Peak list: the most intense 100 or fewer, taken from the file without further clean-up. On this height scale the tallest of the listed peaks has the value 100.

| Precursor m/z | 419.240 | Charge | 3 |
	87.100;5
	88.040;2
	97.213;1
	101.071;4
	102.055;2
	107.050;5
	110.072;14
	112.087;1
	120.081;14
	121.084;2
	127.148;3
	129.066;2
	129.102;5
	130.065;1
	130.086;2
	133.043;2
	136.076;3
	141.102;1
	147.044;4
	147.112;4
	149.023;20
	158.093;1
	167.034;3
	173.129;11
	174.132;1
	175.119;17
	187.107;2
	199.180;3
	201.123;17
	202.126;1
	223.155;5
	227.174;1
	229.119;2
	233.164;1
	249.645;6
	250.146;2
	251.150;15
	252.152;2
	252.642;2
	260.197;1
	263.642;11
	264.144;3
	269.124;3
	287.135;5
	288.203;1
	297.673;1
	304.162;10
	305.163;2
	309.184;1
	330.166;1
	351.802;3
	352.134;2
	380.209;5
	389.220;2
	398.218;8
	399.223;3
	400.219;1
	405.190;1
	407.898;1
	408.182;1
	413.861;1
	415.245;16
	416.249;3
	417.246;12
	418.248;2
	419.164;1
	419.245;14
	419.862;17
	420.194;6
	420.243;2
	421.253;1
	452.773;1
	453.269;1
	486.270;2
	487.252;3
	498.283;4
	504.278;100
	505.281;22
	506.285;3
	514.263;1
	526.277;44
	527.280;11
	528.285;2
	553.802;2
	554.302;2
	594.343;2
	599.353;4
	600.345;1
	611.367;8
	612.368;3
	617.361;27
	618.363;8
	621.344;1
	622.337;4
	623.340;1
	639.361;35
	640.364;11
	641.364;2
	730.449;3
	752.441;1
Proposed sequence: HLFQLLSIER (confidence 90%)
Elemental formula: C58H94N16O15; Theoretical neutral mass: 1254.7085 Da; Matched intensity: 77%; Bonds covered: 8 of 9; Protein: Golgi-specific brefeldin A-resistance guanine nucleotide exchange factor 1 (GBF1, Q92538); Position in protein: 461-470; Residues whose order the peaks leave open: H1-L2
Fragment assignments: 101.07 = Imm-Q, 102.06 = Imm-E, 110.07 = Imm-H, 112.09 = Imm-R-17, 120.08 = Imm-F, 121.08 = Imm-F isotope, 158.09 = y1-17, 173.13 = internal-LS-28, 174.13 = internal-LS-28 isotope, 175.12 = y1, 199.18 = internal-LL-28, 201.12 = internal-LS, 202.13 = internal-LS isotope, 223.16 = a2, 227.17 = internal-LL, 251.15 = b2, 252.15 = b2 isotope, 252.64 = y4(2+), 263.64 = b4(2+), 264.14 = b4(2+) isotope, 287.14 = y2-17, 304.16 = y2, 305.16 = y2 isotope, 309.18 = y5(2+), 330.17 = internal-SIE, 380.21 = b3-18, 389.22 = internal-LFQ, 398.22 = b3, 399.22 = b3 isotope, 400.22 = y3-17, 417.25 = y3, 418.25 = y3 isotope, 419.25 = prec(3+), 486.27 = y4-18, 487.25 = y4-17, 498.28 = a4, 504.28 = y4, 505.28 = y4 isotope, 506.29 = y4 2nd isotope, 526.28 = b4, 527.28 = b4 isotope, 528.29 = b4 2nd isotope, 599.35 = y5-18, 611.37 = a5, 612.37 = a5 isotope, 617.36 = y5, 618.36 = y5 isotope, 621.34 = b5-18, 622.34 = b5-17, 623.34 = b5-17 isotope, 639.36 = b5, 640.36 = b5 isotope, 641.36 = b5 2nd isotope, 730.45 = y6, 752.44 = b6

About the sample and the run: Species sampled: Homo sapiens. Sample conditions: material: glioblastoma cell line cells. Fragmentation was done with HCD.